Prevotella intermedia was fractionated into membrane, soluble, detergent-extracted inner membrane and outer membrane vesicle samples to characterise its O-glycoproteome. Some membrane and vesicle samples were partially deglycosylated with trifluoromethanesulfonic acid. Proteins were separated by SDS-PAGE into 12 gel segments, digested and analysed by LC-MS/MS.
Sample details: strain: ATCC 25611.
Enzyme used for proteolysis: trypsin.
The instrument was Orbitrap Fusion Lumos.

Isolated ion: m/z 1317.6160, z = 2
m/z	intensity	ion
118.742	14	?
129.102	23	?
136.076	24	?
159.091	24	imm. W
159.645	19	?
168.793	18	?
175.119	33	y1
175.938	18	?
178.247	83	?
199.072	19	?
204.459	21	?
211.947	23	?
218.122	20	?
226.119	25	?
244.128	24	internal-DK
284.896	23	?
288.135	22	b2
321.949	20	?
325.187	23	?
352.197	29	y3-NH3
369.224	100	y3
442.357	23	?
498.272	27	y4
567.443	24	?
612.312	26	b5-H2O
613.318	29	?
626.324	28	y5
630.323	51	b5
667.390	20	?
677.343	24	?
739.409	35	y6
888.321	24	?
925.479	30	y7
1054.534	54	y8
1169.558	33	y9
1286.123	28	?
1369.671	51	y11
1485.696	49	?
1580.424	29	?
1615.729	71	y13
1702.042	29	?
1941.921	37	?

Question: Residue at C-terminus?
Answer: R, arginine.

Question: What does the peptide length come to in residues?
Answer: 21 amino acid residues.

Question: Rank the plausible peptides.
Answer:
- WTDKVM(ox)ELMDTVDEWIQEPPR	very likely, 90%
- WTDKVMELM(ox)DTVDEWIQEPPR	long shot, 5%

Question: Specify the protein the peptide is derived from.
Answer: Elongation factor Tu (tuf, A0A2A6EK37), residues 186 to 206.

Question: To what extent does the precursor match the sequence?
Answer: The mass error is +1.2 ppm, as the calculated m/z is 1317.6144.

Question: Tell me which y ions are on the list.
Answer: y1, y3, y4, y5, y6, y7, y8, y9, y11 and y13.